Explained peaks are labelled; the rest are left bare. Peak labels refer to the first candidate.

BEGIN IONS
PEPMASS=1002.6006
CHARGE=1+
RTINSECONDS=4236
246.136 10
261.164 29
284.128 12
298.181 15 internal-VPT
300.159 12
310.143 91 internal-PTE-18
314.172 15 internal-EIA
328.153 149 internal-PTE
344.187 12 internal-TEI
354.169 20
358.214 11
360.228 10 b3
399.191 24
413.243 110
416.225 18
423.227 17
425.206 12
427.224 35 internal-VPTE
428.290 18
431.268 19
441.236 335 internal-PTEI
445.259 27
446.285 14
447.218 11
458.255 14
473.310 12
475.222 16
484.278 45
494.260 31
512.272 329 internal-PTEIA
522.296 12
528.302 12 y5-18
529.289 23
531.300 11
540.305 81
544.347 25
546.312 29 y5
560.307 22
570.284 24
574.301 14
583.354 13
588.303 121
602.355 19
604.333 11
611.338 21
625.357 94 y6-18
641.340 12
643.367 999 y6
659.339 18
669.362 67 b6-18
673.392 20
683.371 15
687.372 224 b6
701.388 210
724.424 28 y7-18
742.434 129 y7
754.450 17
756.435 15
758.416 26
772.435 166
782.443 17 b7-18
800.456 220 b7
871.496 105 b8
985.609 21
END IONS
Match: FLVPTEIAL (99%)
Mods: none
Elemental formula: C49H79N9O13
Calculated mass: 1001.5797 Da
Mass error: +13.6 ppm
Explained intensity: 68%
Species: Homo sapiens
Neutral mass: 1001.593 Da

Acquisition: The sample was prepared from Homo sapiens. Prep note: protease digestion skipped. Run on timsTOF SCP.